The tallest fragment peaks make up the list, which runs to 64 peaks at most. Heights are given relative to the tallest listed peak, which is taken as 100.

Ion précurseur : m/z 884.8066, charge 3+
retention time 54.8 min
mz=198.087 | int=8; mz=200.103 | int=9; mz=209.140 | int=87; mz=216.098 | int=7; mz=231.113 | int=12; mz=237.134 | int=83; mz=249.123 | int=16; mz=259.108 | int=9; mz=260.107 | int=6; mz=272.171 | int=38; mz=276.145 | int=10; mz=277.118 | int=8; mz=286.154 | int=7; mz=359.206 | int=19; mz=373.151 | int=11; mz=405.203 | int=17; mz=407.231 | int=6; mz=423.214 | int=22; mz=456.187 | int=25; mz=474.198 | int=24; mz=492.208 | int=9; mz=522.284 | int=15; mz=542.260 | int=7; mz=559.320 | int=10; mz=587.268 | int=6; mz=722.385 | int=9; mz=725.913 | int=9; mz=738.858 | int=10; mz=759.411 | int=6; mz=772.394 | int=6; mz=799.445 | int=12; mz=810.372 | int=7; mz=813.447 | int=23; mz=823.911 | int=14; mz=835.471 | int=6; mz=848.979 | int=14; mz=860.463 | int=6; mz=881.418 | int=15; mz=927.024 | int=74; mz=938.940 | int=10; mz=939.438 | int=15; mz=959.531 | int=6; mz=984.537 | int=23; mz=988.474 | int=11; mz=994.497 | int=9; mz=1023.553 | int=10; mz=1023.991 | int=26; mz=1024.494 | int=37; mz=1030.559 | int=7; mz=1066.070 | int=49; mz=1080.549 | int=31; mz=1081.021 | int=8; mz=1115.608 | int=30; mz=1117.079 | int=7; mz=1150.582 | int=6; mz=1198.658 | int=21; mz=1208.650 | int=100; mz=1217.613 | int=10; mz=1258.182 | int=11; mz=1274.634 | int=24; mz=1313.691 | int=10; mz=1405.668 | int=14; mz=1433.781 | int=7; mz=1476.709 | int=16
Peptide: HVWVYDGVVFPTIGLNAVAGREPR
Confidence: highly likely, 90%
Formula: C123H186N34O32
Theoretical neutral mass: 2651.3972 Da
Precursor error: +0.3 ppm
Intensity explained: 51%
Backbone bonds with an ion: 10 of 23
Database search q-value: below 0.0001
Stretches of unproven order: Y5-D6, G7-V8, P11-V18, A19-E22, P23-R24
Peak annotations:
mz,ion
209.14,a2
237.13,b2
272.17,y2
286.15,int VW
405.20,b3-H2O
423.21,b3
522.28,b4
725.91,y14++
799.45,y15++
848.98,y16++
927.02,y18++
984.54,b18++
1066.07,y20++
1115.61,y21++
1208.65,y22++
1258.18,y23++
1433.78,y14-NH3
Probable second peptide in the scan: VVTGVDPAAVTPLTWSR [z=2] - y6 759.41, y7 860.46, y8 959.53, y11 1198.66, y12 1313.69

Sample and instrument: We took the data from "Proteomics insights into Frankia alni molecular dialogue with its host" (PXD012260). Species: Frankia alni ACN14a. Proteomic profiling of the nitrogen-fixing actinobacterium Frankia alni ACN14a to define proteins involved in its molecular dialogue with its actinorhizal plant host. Sample details: strain: ACN14a. Proteins were cut into peptides with trypsin. Tandem mass spectra were obtained on Q Exactive.